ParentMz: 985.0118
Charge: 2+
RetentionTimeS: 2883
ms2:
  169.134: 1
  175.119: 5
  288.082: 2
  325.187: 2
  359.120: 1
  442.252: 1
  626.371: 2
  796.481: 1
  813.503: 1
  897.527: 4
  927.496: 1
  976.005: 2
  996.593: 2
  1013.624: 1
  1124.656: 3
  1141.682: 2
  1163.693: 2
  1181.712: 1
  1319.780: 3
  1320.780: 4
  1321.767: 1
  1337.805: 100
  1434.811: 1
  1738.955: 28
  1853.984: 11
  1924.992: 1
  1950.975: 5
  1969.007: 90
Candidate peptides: {"DDGATGDPVQVTGLALGARR": 0.90}
Monoisotopic mass: 1968.0025 Da | Explained intensity: 96% | Bond coverage: 9 of 19 | Residues whose order the peaks leave open: T5-D7, P8-V9, V11-T12, G13-R19
Assigned peaks:
* 175.119 = y1
* 288.082 = b3
* 325.187 = int PVQ
* 359.120 = b4
* 442.252 = y4-NH3
* 626.371 = y6-NH3
* 796.481 = y8-NH3
* 813.503 = y8
* 897.527 = y9-NH3
* 927.496 = y19^2
* 976.005 = precursor-H2O^2
* 996.593 = y10-NH3
* 1013.624 = y10
* 1124.656 = y11-NH3
* 1141.682 = y11
* 1319.780 = y13-H2O
* 1320.780 = y13-NH3
* 1337.805 = y13
* 1434.811 = y14-H2O
* 1738.955 = y18
* 1853.984 = y19
* 1969.007 = precursor

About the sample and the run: The material is from Candidatus Methylomirabilis lanthanidiphila. Sample details: material: enriched S-layer patches from bioreactor enrichment culture; medium: nitrite mineral medium with methane; extract: S-layer enrichment (SDS boiling, ultracentrifugation). The peptides come from proteins digested with trypsin. For these measurements the instrument was Q Exactive.